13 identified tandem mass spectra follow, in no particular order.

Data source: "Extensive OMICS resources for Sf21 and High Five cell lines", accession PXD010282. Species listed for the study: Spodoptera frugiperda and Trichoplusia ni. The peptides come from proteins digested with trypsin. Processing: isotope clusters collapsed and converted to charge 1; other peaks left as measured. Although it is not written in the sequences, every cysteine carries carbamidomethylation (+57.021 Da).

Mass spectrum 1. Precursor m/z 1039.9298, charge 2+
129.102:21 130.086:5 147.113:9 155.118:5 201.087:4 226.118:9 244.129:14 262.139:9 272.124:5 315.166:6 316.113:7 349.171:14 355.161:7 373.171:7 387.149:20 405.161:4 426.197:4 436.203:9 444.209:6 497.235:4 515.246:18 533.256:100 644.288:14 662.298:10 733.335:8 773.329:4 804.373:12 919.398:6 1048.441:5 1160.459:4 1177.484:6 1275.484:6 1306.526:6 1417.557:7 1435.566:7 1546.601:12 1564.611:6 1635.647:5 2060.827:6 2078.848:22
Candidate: KDEAAEEEEEDAAEPSSDK [99%]
Peak labels: y1-H2O (129.102); y1-NH3 (130.086); y1 (147.113); internal EA (201.087); b2-H2O (226.118); b2 (244.129); y2 (262.139); internal EAA (272.124); internal DEA (316.113); y3 (349.171); b3-H2O (355.161); b3 (373.171); internal DEAA (387.149); b4-H2O (426.197); y4 (436.203); b4 (444.209); b5-H2O (497.235); b5 (515.246); y5 (533.256); b6 (644.288); y6 (662.298); y7 (733.335); b7 (773.329); y8 (804.373); y9 (919.398); y10 (1048.441); b10 (1160.459); y11 (1177.484); b11 (1275.484); y12 (1306.526); b13 (1417.557); y13 (1435.566); b14 (1546.601); y14 (1564.611); y15 (1635.647); precursor (2078.848)

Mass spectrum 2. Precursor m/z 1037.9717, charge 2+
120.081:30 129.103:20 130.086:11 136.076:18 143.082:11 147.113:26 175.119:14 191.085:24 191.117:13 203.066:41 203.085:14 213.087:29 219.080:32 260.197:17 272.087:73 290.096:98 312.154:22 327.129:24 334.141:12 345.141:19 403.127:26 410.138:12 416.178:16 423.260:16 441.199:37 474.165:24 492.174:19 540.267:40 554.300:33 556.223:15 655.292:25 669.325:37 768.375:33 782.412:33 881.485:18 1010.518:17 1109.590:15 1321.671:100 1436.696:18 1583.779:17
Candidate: SDSMAFDPDVEVIDMYLK [99%]
Peak labels: F immonium (120.081); y1-H2O (129.103); y1-NH3 (130.086); Y immonium (136.076); y1 (147.113); internal SM-CO (191.085); b2 (203.066); internal MA (203.085); internal DP (213.087); internal SM (219.080); y2 (260.197); b3-H2O (272.087); b3 (290.096); internal PDV (312.154); internal AFD (334.141); b4-H2O (403.127); internal DMY (410.138); y3 (423.260); internal PDVE (441.199); b5-H2O (474.165); b5 (492.174); internal PDVEV (540.267); y4 (554.300); y5 (669.325); y6 (782.412); y7 (881.485); y8 (1010.518); y9 (1109.590); y11 (1321.671); y12 (1436.696); y13 (1583.779)

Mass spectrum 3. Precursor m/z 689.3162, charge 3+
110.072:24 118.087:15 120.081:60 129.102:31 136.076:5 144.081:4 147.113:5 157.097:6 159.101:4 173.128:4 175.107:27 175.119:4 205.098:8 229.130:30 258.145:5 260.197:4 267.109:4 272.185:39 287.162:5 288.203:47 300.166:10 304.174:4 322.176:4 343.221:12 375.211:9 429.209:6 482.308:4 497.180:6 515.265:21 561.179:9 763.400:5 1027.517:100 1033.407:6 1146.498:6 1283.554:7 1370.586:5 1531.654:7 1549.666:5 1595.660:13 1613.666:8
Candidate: M(+15.99)M(+15.99)HEPFLDLHSSSSLFGV [90%]
Peak labels: H immonium (110.072); y1 (118.087); F immonium (120.081); y2-H2O (157.097); y2 (175.107); y3 (322.176); b4-CH4SO (497.180); b4 (561.179); b8 (1033.407); b9 (1146.498); b10 (1283.554); b11 (1370.586); b14-H2O (1613.666)

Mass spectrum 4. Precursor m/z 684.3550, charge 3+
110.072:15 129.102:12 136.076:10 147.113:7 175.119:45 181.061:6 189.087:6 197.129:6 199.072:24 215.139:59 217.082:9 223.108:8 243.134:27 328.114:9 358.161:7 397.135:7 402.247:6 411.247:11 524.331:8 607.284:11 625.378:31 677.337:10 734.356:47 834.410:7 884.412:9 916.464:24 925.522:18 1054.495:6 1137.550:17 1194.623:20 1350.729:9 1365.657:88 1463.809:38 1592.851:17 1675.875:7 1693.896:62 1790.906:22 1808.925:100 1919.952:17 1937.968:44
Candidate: LEDTELRPGDNSVTIVHR [99%]
Peak labels: H immonium (110.072); y1 (175.119); internal DT-CO (189.087); internal DT-H2O (199.072); a2 (215.139); internal DT (217.082); b2 (243.134); b3 (358.161); y3 (411.247); y4 (524.331); y5 (625.378); y8 (925.522); y11 (1194.623); y12 (1350.729); y13 (1463.809); y14 (1592.851); y15-H2O (1675.875); y15 (1693.896); y16-H2O (1790.906); y16 (1808.925); y17-H2O (1919.952); y17 (1937.968)

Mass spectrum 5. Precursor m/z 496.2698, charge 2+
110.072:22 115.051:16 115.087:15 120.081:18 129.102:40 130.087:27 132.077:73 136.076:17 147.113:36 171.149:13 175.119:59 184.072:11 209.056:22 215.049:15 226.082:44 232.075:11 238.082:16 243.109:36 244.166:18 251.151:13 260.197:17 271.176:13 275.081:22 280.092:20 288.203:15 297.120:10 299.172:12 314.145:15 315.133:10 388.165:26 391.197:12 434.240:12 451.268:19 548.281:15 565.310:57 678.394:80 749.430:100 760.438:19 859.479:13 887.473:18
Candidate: NQALNYLR [99%]
Peak labels: Y immonium (136.076); y1 (175.119); b2-NH3 (226.082); b2 (243.109); y2-NH3 (271.176); y2 (288.203); b3-NH3 (297.120); internal ALN (299.172); b3 (314.145); internal LNY (391.197); y3-NH3 (434.240); y3 (451.268); y4-NH3 (548.281); y4 (565.310); y5 (678.394); y6 (749.430)

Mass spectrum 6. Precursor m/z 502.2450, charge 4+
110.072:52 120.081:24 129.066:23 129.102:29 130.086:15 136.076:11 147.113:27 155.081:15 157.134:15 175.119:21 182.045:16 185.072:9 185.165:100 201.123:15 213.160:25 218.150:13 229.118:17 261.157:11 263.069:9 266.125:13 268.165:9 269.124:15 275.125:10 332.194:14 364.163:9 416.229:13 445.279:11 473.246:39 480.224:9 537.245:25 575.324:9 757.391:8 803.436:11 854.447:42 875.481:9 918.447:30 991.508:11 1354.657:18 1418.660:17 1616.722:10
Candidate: LVIDM(+15.99)PEHHPGNLGGTM(+15.99)R [90%]
Peak labels: H immonium (110.072); y1 (175.119); a2 (185.165); b2 (213.160); y5^2 (269.124); internal PEH (364.163); y5-CH4SO (473.246); y4 (480.224); y5 (537.245); y8-CH4SO (757.391); y9-CH4SO (854.447); y9 (918.447); y10-CH4SO (991.508); y13-CH4SO (1354.657); y13 (1418.660); y15-CH4SO (1616.722)

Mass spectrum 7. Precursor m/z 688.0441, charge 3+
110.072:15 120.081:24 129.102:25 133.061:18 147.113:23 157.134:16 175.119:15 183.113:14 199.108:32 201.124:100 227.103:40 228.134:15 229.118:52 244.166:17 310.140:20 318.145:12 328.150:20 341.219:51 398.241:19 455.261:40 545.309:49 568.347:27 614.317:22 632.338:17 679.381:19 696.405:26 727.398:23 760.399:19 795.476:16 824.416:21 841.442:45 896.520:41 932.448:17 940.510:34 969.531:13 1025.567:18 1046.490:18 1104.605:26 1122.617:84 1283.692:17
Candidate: KLNEELNVPETVQLGGPPK [99%]
Peak labels: y1-H2O (129.102); y1 (147.113); internal TV-H2O (183.113); internal PE-CO (199.108); internal TV (201.124); internal PE (227.103); y5^2 (228.134); y2 (244.166); internal PET-H2O (310.140); internal PET (328.150); y3 (341.219); y4 (398.241); y5 (455.261); y6 (568.347); b5 (614.317); y7-NH3 (679.381); y7 (696.405); b6 (727.398); y8 (795.476); b7-NH3 (824.416); b7 (841.442); y9 (896.520); b8 (940.510); y10 (1025.567); y11-H2O (1104.605); y11 (1122.617)

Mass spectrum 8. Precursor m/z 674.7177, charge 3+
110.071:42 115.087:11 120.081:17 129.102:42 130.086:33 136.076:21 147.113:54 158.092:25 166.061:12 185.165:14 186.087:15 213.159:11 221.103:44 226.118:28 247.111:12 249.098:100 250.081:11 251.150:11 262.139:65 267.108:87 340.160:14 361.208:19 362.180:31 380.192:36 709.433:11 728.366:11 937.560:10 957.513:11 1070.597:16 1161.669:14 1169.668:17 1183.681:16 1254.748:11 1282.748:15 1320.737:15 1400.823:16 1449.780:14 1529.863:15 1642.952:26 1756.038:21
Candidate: EHLLEYRPLIGQVLVDK [99%]
Peak labels: H immonium (110.071); y1-H2O (129.102); y1-NH3 (130.086); Y immonium (136.076); y1 (147.113); internal GQ-CO (158.092); internal VL-CO (185.165); internal GQ (186.087); internal VL (213.159); b2-H2O (249.098); internal HL (251.150); y2 (262.139); b2 (267.108); y3 (361.208); b3-H2O (362.180); b3 (380.192); y12 (1400.823); b12 (1449.780); y13 (1529.863); y14 (1642.952); y15 (1756.038)

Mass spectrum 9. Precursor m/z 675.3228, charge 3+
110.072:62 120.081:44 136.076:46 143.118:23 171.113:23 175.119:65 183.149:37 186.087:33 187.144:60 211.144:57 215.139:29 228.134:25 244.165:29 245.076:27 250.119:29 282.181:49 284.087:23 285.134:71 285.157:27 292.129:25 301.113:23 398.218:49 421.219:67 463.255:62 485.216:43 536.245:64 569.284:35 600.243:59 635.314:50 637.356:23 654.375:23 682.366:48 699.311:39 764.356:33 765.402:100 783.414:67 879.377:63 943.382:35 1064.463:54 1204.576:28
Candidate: FHINGLTIGQDEVDYM(+15.99)R [99%]
Peak labels: H immonium (110.072); F immonium (120.081); Y immonium (136.076); internal GL-CO (143.118); internal GL (171.113); y1 (175.119); internal GQ (186.087); internal LT-CO (187.144); internal LT (215.139); internal IN (228.134); internal DE (245.076); b2 (285.134); internal ING (285.157); internal GQD (301.113); b3 (398.218); y3-CH4SO (421.219); y3 (485.216); y4-CH4SO (536.245); b5 (569.284); y4 (600.243); y5-CH4SO (635.314); a6 (654.375); b6 (682.366); y5 (699.311); y6-CH4SO (764.356); b7-H2O (765.402); b7 (783.414); y7-CH4SO (879.377); y7 (943.382); y9-CH4SO (1064.463)

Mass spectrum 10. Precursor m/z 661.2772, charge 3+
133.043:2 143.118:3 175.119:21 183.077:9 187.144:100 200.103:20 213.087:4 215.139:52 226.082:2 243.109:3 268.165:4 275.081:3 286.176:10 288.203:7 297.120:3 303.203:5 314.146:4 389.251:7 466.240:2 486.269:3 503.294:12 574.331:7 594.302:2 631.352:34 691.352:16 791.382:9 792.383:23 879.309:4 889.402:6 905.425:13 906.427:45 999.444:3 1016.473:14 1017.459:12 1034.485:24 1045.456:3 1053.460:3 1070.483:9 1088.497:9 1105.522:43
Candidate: YVHGM(+15.99)CDPDAEPQQYR [90%]
Peak labels: C(cam) immonium (133.043); y1 (175.119); y3 (466.240); y4 (594.302); y5 (691.352); b7 (879.309)

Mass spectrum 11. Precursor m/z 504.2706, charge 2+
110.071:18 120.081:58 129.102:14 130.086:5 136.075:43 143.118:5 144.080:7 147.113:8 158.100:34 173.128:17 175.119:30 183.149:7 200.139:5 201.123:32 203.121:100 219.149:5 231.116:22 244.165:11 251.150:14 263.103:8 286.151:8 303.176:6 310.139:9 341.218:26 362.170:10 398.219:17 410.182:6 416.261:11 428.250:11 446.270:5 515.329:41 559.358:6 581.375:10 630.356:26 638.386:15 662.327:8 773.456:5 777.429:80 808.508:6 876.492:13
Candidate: MVFDVIQR [99%]
Peak labels: F immonium (120.081); y1 (175.119); a2 (203.121); b2 (231.116); internal FD (263.103); y2-NH3 (286.151); y2 (303.176); internal VIQ (341.218); internal VFD (362.170); y3 (416.261); y4 (515.329); y5 (630.356); y6 (777.429); y7 (876.492)

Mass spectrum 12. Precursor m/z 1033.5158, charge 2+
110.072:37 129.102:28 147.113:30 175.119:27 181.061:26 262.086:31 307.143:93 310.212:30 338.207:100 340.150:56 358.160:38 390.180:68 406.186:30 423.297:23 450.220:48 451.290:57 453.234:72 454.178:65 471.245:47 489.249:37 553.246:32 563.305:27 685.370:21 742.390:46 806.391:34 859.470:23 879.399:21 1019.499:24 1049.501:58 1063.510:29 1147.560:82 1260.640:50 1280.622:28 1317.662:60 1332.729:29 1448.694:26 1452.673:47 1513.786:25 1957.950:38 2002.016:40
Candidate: (-17.03)-QLILVGDHCQLGPVVM(+15.99)CK [99%]
Peak labels: H immonium (110.072); y1-H2O (129.102); y1 (147.113); y2 (307.143); a3 (310.212); b3 (338.207); y3-CH4SO (390.180); a4 (423.297); b4 (451.290); y3 (454.178); y4-CH4SO (489.249); y4 (553.246); y6-CH4SO (685.370); y7-CH4SO (742.390); y7 (806.391); b8 (859.470); b9 (1019.499); b10 (1147.560); b11 (1260.640); y11-CH4SO (1280.622); b12 (1317.662); y13-CH4SO (1452.673); b14 (1513.786)

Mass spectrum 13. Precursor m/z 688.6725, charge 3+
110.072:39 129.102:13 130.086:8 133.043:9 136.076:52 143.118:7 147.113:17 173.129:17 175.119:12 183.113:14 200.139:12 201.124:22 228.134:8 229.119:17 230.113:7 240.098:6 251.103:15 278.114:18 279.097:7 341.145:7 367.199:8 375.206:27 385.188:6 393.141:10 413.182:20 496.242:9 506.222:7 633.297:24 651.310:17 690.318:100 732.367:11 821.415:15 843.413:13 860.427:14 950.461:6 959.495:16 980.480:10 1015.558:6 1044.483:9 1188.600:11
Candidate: IDYNIEQTQVQVHEGYK [99%]
Peak labels: H immonium (110.072); y1-H2O (129.102); y1-NH3 (130.086); Y immonium (136.076); y1 (147.113); internal NI-CO (200.139); a2 (201.124); internal NI (228.134); b2 (229.119); internal QT (230.113); internal DY-CO (251.103); internal YN (278.114); internal DY (279.097); y3 (367.199); internal DYN (393.141); y4 (496.242); b4 (506.222); y5 (633.297); y6 (732.367); y7 (860.427); y8 (959.495); y10 (1188.600)